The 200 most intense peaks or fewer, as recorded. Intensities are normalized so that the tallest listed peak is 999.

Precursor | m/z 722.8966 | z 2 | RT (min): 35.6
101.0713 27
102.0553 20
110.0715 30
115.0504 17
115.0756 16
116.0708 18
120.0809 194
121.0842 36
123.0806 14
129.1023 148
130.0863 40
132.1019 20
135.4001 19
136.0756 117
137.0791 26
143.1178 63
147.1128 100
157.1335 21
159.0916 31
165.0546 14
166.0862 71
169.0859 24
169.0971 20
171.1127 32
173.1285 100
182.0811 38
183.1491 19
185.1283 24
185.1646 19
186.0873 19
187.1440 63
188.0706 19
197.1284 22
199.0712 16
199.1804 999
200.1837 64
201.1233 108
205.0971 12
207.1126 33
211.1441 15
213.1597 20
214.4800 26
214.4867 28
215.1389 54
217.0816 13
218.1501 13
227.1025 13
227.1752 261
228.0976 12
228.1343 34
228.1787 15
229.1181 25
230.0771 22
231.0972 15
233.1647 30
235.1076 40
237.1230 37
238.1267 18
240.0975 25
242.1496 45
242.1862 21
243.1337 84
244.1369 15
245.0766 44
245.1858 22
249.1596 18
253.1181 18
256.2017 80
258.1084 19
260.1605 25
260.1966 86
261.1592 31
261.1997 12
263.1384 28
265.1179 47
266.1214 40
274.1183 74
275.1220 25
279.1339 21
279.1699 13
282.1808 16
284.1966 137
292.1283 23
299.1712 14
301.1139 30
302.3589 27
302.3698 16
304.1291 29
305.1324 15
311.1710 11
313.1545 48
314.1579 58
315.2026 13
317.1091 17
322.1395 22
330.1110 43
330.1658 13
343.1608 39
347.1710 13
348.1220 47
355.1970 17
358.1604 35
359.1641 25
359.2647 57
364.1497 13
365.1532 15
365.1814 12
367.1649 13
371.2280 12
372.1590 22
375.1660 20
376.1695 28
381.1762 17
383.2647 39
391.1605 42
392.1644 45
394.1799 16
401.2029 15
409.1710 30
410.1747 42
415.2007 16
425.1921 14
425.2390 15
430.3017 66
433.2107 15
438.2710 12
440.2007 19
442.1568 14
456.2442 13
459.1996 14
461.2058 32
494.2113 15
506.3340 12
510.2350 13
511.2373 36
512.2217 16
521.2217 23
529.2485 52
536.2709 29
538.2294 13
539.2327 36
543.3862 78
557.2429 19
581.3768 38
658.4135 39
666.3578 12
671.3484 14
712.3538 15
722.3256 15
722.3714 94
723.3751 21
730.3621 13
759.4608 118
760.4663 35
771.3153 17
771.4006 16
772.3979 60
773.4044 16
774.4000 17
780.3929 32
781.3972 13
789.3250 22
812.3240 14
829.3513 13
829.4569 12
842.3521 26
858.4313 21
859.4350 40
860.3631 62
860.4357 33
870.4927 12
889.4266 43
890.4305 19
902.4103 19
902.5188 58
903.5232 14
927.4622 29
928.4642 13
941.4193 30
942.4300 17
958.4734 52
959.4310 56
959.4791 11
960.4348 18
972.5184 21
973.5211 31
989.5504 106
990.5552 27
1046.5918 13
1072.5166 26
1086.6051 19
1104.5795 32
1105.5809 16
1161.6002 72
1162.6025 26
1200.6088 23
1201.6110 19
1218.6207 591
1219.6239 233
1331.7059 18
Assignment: LIGGDSE(+14.02)TDLAVLK, probability 0.90
Modified residues: methylation on E7; Calculated monoisotopic mass: 1443.7821 Da; Error: -2.4 ppm; Intensity explained: 50%; Bond coverage: 13 of 13; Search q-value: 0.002; Order taken from the database: none
What each peak is: 147.1128 y_1 +K; 260.1966 y_2 +L; 359.2647 y_3 +V; 430.3017 y_4 +A; 543.3862 y_5 +L; 658.4135 y_6 +D; 759.4608 y_7 +T; 902.5188 y_8 +E(+14.02); 989.5504 y_9 +S; 1104.5795 y_10 +D; 1161.6002 y_11 +G; 1218.6207 y_12 +G; 1331.7059 y_13 +I; 666.3578 y_13^2; 227.1752 b_2 +LI; 284.1966 b_3 +G; 456.2442 b_5 +GD; 902.4103 b_9; 129.1023 y_1-H2O; 130.0863 y_1-NH3; 242.1862 y_2-H2O; 371.2280 y_7-H2O^2; 972.5184 y_9-NH3; 1200.6088 y_12-H2O; 199.1804 a_2; 256.2017 a_3; 115.0504 GG internal; 143.1178 IG-CO internal; 157.1335 LA-CO internal; 171.1127 IG internal; 185.1283 LA internal; 185.1646 VL-CO internal; 199.0712 TD-H2O internal; 201.1233 DL-CO internal; 213.1597 VL internal; 217.0816 TD internal; 228.1343 IGG internal; 229.1181 DL internal; 230.0771 GGD internal; 231.0972 SE(+14.02) internal; 317.1091 GGDS internal; 330.1658 TDL internal; 343.1608 IGGD internal; 401.2029 TDLA internal; 200.1837 a_2 isotope; 228.1787 b_2 isotope; 261.1997 y_2 isotope; 760.4663 y_7 isotope; 903.5232 y_8 isotope; 990.5552 y_9 isotope; 1105.5809 y_10 isotope; 1162.6025 y_11 isotope; 1201.6110 y_12-H2O isotope; 1219.6239 y_12 isotope

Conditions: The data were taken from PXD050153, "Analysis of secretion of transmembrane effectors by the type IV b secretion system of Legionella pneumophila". The sample was taken from Legionella pneumophila. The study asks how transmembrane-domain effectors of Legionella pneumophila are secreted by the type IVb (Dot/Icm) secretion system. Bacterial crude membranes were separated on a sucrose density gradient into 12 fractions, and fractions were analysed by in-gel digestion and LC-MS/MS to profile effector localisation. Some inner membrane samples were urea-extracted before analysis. The protease used was trypsin. Measured on Q Exactive (HCD).